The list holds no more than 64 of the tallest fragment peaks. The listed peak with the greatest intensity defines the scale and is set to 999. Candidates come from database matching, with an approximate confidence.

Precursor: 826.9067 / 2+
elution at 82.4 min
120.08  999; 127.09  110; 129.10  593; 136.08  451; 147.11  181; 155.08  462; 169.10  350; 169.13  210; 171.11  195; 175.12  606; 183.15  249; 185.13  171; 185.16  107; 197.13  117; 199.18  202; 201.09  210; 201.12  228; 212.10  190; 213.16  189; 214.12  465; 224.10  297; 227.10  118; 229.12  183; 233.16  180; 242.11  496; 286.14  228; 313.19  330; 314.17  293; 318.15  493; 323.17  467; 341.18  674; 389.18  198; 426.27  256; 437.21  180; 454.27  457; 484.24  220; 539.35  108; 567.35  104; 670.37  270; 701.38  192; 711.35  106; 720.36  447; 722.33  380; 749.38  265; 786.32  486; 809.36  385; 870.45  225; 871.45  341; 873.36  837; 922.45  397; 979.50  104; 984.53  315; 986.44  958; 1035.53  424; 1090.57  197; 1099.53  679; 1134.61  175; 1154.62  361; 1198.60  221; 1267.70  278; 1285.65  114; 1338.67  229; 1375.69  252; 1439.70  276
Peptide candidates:
1) VNPGSVILSGEM[Oxidation]MFR [55%]
2) VNPGSVILSGEMM[Oxidation]FR [35%]
Organism: Myxococcus xanthus
Peak assignments (top candidate): immonium F (120.08), y1 (175.12), b2 (214.12), int(PGS-H2O) (224.10), int(PGS) (242.11), int(PGSV) (341.18), b5-H2O (437.21), int(PGSVI) (454.27), int(PGSVIL) (567.35), y13-H2O²⁺ (711.35), y13²⁺ (720.36), y6-CH4SO (722.33), y6 (786.32), y7-CH4SO (809.36), y7 (873.36), y8-CH4SO (922.45), y8 (986.44), y9-CH4SO (1035.53), y9 (1099.53), y10 (1198.60), y13 (1439.70)

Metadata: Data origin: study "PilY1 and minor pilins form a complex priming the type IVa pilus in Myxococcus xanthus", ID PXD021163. Source organism: Myxococcus xanthus DK 1622. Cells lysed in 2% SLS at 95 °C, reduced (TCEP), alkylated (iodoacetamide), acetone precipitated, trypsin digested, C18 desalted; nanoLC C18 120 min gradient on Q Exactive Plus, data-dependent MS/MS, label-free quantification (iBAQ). Sample conditions: strain: DK1622 derivative. The peptides result from digestion with trypsin.